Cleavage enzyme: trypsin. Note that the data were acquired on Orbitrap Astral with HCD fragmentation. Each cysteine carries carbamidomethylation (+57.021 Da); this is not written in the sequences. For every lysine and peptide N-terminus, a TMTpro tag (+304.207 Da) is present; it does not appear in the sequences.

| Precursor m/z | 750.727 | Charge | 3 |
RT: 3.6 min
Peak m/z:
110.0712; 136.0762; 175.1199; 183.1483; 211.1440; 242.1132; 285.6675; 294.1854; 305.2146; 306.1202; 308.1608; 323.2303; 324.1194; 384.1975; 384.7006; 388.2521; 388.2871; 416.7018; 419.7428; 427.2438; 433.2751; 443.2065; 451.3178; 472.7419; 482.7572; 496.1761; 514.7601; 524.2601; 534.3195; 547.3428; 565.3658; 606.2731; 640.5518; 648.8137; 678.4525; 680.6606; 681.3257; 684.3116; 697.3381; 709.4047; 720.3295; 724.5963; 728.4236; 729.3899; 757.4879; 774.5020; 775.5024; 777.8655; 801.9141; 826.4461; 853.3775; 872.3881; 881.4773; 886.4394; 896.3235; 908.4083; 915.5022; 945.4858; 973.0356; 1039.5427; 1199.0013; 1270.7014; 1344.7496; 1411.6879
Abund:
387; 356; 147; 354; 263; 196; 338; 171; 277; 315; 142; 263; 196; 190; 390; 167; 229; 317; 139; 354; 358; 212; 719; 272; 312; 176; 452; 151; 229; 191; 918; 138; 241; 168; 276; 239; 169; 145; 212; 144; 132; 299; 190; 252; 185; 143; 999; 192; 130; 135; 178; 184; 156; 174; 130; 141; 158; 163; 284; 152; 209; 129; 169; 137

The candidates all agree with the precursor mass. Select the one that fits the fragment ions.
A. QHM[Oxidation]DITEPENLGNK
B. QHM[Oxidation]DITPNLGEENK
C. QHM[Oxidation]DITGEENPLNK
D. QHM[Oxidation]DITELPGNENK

QHM[Oxidation]DITGEENPLNK, choice C. Totals of matched b and y ions: 6 for A, 6 for B, 10 for C and 6 for D.

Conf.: 99%
Explained peaks: y4 = 775.5024, y2 = 565.3658, y1 = 451.3178, b6-H2O++ = 514.7601, imm H = 110.0712, b1 = 433.2751, b2++ = 285.6675, b4++ = 416.7018, whole tag = 305.2146, y3 = 678.4525, b11-H2O++ = 777.8655, y4-H2O = 757.4879, b9++ = 681.3257, y4++ = 388.2521, b5 = 945.4858, b10-CH4SO = 1411.6879